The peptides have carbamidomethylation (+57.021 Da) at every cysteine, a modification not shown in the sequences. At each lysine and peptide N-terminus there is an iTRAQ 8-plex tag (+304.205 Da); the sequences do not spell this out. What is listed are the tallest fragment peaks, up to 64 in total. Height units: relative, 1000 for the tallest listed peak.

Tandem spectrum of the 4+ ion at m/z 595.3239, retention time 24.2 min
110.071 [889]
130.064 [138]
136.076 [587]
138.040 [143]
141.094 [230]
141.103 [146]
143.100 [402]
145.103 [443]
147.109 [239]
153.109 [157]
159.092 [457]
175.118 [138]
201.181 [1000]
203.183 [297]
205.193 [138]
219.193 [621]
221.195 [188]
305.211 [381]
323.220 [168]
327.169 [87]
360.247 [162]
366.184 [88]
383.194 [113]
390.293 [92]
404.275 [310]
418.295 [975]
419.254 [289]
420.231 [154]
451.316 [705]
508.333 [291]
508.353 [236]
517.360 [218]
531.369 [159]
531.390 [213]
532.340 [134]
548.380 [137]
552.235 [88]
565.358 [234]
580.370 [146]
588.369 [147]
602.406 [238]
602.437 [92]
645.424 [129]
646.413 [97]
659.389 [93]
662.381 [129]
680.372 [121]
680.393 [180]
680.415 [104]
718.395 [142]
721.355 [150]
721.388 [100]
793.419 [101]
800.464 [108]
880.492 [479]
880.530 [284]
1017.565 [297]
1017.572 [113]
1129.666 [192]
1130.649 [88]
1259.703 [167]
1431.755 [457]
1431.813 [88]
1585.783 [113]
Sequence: LIAYDHLEGDPGLDGGK
Confidence in the match: 0.99
Theoretical neutral mass: 2377.2739 Da
Explained intensity: 41%
Cleavages seen: 13 of 16
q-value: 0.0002
Observed mass: 2377.266 Da
Residues whose order the peaks leave open: Y4-D5, G9-D10, P11-G12
Peak annotations:
110.071,imm. H
136.076,imm. Y
305.211,tag ion
383.194,int DPGL
418.295,b1
451.316,y1
508.333,y2
531.390,b2
565.358,y3
602.406,b3
662.381,y4-H2O
680.393,y4
793.419,b12²⁺
880.492,b5
1017.565,b6
1130.649,b7
1259.703,b8
1431.755,b10

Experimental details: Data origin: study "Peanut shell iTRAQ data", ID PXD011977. Sample from Arachis hypogaea. The digest was prepared with trypsin. Source instrument: TripleTOF 5600.